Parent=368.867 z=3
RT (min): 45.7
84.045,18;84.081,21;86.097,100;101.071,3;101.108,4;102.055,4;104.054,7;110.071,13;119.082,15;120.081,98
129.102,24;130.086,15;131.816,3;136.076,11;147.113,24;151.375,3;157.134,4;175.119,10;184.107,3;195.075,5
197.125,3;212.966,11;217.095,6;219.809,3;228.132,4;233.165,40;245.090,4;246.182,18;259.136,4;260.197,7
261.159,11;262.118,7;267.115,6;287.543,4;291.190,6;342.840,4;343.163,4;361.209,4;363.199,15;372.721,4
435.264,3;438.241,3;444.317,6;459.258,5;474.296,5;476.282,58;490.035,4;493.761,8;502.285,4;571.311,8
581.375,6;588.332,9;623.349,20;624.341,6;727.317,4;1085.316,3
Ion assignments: 147.113 -> y1 +K; 260.197 -> y2 +L; 444.317 -> y4 +AL; 581.375 -> y5 +H; 291.190 -> y5²⁺; 372.721 -> y6²⁺ +Y; 438.241 -> y7²⁺ +M; 129.102 -> y1-H2O; 130.086 -> y1-NH3; 493.761 -> y8-NH3²⁺; 363.199 -> precursor-NH3³⁺; 84.045 -> imm. Q-NH3; 84.081 -> imm. K-NH3; 86.097 -> imm. L/I; 101.071 -> imm. Q; 101.108 -> imm. K; 104.054 -> imm. M; 110.071 -> imm. H; 136.076 -> imm. Y
Sequence: TQMYHALLK
Confidence in the match: confident
Theoretical neutral mass: 1103.5798 Da; Backbone bonds with an ion: 6 of 8; Precursor neutral mass: 1103.579 Da

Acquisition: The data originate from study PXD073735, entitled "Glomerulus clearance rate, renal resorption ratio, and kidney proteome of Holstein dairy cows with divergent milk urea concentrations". Biological source: Bos taurus. Experimental condition: strain: German Holstein; material: kidney cortex and medulla; medium: total mixed ration, 15% crude protein. Digestion protease: trypsin. Measurements were performed with Q Exactive HF as the instrument.